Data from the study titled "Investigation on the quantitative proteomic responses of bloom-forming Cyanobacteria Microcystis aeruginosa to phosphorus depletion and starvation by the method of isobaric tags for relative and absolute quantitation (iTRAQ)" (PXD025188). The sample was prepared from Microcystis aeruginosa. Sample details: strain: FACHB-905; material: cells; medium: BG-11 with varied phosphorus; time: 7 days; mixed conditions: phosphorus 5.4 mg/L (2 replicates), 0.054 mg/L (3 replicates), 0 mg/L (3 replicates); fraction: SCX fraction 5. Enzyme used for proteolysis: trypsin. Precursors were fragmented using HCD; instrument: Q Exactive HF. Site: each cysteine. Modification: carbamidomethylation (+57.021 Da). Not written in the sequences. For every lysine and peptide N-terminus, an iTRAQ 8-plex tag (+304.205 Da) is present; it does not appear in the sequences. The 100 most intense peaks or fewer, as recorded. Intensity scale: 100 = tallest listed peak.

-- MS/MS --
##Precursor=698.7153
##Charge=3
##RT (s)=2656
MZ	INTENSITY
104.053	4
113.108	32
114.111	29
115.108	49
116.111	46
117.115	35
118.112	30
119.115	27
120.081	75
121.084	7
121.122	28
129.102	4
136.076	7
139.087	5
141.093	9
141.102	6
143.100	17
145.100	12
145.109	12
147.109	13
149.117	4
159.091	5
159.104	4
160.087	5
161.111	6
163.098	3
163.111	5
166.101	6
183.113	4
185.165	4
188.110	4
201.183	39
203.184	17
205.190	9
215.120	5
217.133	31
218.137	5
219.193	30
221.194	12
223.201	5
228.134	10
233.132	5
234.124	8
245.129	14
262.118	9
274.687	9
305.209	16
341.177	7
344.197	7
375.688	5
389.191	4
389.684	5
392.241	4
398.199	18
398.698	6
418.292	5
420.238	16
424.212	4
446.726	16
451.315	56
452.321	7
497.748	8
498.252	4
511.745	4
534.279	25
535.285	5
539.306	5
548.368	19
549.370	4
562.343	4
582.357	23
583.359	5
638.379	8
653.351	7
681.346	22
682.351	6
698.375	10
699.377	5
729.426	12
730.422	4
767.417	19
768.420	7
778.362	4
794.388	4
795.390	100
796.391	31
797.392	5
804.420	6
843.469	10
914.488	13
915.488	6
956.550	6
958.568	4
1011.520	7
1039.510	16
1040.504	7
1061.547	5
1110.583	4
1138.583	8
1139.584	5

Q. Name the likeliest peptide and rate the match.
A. DNFNPFVINFMK
Est. probability: 99%

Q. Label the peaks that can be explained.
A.
* 104.053 = imm(M)
* 113.108 = reporter
* 114.111 = reporter
* 115.108 = reporter
* 116.111 = reporter
* 117.115 = reporter
* 118.112 = reporter
* 119.115 = reporter
* 121.122 = reporter
* 305.209 = intact tag
* 344.197 = internal PFV
* 392.241 = a1
* 420.238 = b1
* 451.315 = y1
* 452.321 = y1 iso1
* 534.279 = b2
* 535.285 = b2 iso1
* 582.357 = y2
* 583.359 = y2 iso1
* 653.351 = a3
* 681.346 = b3
* 682.351 = b3 iso1
* 729.426 = y3
* 778.362 = b4-NH3
* 795.390 = b4
* 796.391 = b4 iso1
* 797.392 = b4 iso2
* 843.469 = y4
* 956.550 = y5
* 1011.520 = a6
* 1039.510 = b6
* 1110.583 = a7
* 1138.583 = b7
* 1139.584 = b7 iso1

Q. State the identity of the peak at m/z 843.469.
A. m/z 843.469, ion y4, the last 4 residues (NFMK), charge 1+.

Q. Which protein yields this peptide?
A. Glycogen synthase (glgA, B0JUK2), residues 198 to 209.

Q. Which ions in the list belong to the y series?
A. y1, y2, y3, y4 and y5.